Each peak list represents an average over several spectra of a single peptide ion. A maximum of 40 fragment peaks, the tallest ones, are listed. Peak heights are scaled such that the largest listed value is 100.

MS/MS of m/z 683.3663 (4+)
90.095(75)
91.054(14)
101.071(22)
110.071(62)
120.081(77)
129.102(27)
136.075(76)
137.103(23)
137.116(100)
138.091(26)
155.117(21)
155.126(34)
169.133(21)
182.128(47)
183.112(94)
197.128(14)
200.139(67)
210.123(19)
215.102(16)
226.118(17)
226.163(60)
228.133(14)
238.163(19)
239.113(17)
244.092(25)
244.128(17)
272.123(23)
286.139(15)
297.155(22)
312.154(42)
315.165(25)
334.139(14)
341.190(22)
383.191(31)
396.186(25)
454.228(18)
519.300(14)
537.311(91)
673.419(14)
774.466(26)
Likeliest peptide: QVANGVVDAFVHTVEQYVTK(+8)PVDAK(+8) (90%)
Mods: a heavy SILAC label on K20 and a heavy SILAC label on K25
Matched intensity: 66%
Bonds covered: 7 of 24
From protein: NADPH-dependent aldehyde reductase YqhD (yqhD, Q46856)
Position in protein: 187-211
Order not fixed by the main ion series: Q1-V2, A3-V18, P21-V22
Assignments: 101.071 [a1], 110.071 [imm. H], 120.081 [imm. F], 136.075 [imm. Y], 137.116 [y1-H2O], 155.126 [y1], 169.133 [internal-PV-CO], 197.128 [internal-PV], 200.139 [a2], 210.123 [b2-H2O], 215.102 [internal-VD], 226.163 [y2], 228.133 [b2], 238.163 [internal-TK(+8)], 239.113 [internal-HT], 286.139 [internal-VDA], 312.154 [internal-PVD], 334.139 [internal-DAF], 341.190 [y3], 383.191 [internal-PVDA], 396.186 [b4-NH3], 519.300 [y5-H2O], 537.311 [y5], 673.419 [y6], 774.466 [y7]

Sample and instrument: Species of origin: Escherichia coli. The experiment used HCD for fragmentation.